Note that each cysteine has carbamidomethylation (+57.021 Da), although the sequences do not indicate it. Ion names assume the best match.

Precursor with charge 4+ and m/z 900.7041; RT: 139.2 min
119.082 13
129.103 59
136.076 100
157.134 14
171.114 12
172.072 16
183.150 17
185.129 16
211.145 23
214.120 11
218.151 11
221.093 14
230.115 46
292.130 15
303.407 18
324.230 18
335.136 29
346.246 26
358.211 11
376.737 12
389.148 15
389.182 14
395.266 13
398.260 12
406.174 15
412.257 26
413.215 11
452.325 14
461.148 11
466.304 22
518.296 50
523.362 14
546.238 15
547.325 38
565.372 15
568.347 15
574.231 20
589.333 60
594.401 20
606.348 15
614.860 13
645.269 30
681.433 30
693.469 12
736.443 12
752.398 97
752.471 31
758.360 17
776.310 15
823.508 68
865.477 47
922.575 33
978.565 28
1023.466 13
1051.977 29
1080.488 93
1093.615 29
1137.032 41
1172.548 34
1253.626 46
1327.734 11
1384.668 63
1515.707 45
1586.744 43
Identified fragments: 129.103 y1-H2O, 136.076 imm. Y, 157.134 int IA-CO, 171.114 int AV, 172.072 int NG, 183.150 int PI-CO, 185.129 int IA, 211.145 int PI, 214.120 int VN, 218.151 y2, 221.093 int GY, 230.115 b2, 292.130 int GYA, 324.230 int PII, 335.136 int NGY, 346.246 y3, 358.211 b3, 376.737 b7^2, 389.148 int CDI, 395.266 int PIIA, 406.174 int NGYA, 412.257 b8^2, 452.325 int KPII, 466.304 int PIIAA, 518.296 y5, 547.325 b11^2, 565.372 int PIIAAV, 568.347 b5, 589.333 y6, 681.433 b6, 752.398 y7, 752.471 b7, 758.360 y13^2, 823.508 b8, 865.477 y8, 922.575 b9, 978.565 y9, 1023.466 y18^2, 1051.977 y19^2, 1080.488 y20^2, 1137.032 y21^2, 1172.548 y22^2, 1253.626 y11, 1327.734 b13, 1384.668 y12, 1515.707 y13, 1586.744 y14
Best candidate: TQKPIIAAVNGYALGGGCELAMMCDIIYAGDKAK, 99%
Modifications: only the fixed ones | Elemental formula: C156H255N41O48S4 | Precursor mass error: +6.0 ppm | Matched intensity: 85% | Bond coverage: 24 of 33 | From protein: Probable enoyl-CoA hydratase, mitochondrial (Echs1, Q7JR58) | Protein positions: 131-164

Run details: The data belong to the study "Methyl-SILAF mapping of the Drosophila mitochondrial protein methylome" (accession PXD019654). The sample analysed here came from Drosophila melanogaster. Enzyme: trypsin. Fragmentation was carried out by HCD.